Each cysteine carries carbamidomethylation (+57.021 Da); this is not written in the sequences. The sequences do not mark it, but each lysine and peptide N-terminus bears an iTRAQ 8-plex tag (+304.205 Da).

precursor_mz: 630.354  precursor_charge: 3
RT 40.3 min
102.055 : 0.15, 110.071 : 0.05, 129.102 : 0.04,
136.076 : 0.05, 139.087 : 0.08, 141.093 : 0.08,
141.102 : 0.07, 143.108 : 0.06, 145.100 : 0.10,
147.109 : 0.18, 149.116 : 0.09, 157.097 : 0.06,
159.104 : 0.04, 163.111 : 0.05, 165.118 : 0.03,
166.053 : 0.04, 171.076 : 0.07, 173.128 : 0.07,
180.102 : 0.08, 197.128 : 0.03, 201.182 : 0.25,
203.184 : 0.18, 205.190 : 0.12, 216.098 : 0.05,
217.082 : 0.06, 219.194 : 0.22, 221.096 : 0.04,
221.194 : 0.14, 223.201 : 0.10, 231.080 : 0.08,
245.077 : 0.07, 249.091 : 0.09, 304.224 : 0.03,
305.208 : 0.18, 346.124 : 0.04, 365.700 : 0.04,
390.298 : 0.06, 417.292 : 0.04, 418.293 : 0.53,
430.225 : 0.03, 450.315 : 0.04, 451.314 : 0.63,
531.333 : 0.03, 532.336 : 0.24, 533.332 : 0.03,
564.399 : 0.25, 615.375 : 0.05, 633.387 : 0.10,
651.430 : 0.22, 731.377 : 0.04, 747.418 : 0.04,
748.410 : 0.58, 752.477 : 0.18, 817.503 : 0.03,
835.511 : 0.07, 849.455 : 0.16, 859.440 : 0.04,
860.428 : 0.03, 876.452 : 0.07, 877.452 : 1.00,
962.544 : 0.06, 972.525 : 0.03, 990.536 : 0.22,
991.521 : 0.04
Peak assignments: 877.45 b5, 451.31 y1, 748.41 b4, 418.29 b1, 564.40 y2, 532.34 b2, 990.54 b6, 651.43 y3, 752.48 y4, 305.21 intact tag, 849.46 a5, 102.06 immonium E, 633.39 b3, 249.09 int. M(+15.99)T, 231.08 int. M(+15.99)T-H2O, 835.51 y5-CH4SO, 245.08 int. DE, 217.08 int. TD, 390.30 a1, 962.54 a6, 615.38 b3-H2O, 216.10 int. NT, 346.12 int. TDE, 221.10 int. M(+15.99)T-CO, 731.38 b4-NH3, 859.44 b5-H2O, 860.43 b5-NH3, 972.53 b6-H2O
Putative peptide: INTDEIM(+15.99)TSLK
Reliability: 99%
Runners-up: -
Modifications: oxidation on M7
Chemical formula: C67[13C]14H141N19[15N]2O27S
Calculated mass: 1888.0437 Da
Cleavages seen: 10 of 10
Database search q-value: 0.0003
Residues the ladder does not order: none

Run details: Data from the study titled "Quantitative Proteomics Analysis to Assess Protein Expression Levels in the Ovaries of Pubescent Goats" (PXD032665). The sample was taken from Capra hircus. Conditions of this sample: strain: Anhui white goat; material: ovary; itraq mix: prepubertal and pubertal ovaries. Cleavage enzyme: trypsin. Acquisition was done on Q Exactive HF.